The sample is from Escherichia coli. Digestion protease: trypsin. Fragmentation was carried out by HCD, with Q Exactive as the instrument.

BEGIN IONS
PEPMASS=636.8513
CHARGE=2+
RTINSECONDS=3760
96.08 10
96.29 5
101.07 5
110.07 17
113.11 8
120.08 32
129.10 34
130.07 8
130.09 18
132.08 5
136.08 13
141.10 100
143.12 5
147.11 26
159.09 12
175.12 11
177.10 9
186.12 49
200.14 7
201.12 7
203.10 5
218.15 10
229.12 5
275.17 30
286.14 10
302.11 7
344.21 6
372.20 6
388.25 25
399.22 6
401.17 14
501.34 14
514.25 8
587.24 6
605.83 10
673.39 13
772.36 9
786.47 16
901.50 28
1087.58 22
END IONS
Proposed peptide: [Carbamidomethyl]-KWDLGDILGAK 85%
Mods: carbamidomethylation on the N-terminus | Formula: C58H93N15O17 | Precursor error: +0.5 ppm | Intensity explained: 59% | Backbone bonds with an ion: 9 of 10 | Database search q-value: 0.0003 | Protein match: Lysine--tRNA ligase (lysS, Q8XD57) | Measured neutral mass: 1271.688 Da
Ions assigned:
129.10  y1-H2O
130.09  y1-NH3
147.11  y1
159.09  Imm-W
186.12  b1
200.14  y2-H2O
201.12  y2-NH3
218.15  y2
229.12  internal DL
275.17  y3
286.14  internal DLG
302.11  internal WD
344.21  a2
372.20  b2
388.25  y4
399.22  internal LGDI
401.17  internal DLGD
501.34  y5
673.39  y7
772.36  b6
786.47  y8
901.50  y9
1087.58  y10